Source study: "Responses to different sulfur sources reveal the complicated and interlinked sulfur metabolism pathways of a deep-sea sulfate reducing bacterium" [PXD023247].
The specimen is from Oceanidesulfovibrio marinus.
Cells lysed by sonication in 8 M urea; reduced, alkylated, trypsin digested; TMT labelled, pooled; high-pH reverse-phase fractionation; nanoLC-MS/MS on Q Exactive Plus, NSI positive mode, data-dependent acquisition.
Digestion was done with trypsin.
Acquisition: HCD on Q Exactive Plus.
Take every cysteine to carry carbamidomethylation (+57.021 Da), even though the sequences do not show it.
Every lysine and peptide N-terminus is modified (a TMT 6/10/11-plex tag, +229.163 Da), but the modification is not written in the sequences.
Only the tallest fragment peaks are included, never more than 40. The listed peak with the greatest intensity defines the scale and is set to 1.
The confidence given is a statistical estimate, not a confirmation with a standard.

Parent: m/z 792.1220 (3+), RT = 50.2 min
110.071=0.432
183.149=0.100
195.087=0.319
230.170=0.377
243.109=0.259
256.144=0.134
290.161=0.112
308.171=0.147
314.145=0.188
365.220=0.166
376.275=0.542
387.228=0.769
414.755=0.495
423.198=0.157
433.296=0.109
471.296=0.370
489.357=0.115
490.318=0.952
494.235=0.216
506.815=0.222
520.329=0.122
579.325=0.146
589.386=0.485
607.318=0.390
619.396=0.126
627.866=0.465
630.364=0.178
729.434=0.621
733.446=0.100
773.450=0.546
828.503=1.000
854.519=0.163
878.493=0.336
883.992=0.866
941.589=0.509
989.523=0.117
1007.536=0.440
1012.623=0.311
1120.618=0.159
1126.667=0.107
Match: GIETVVIANQIESW[+15.9949]VNK, likely
Precursor neutral mass: 2373.344 Da
Ion assignments:
  230.170 tag ion
  243.109 NQ internal
  314.145 ANQ internal
  376.275 y1
  490.318 y2
  589.386 y3
  630.364 b4
  729.434 b5
  773.450 y4-H2O
  828.503 b6
  878.493 y5
  941.589 b7
  989.523 y6-H2O
  1007.536 y6
  1012.623 b8
  1120.618 y7
  1126.667 b9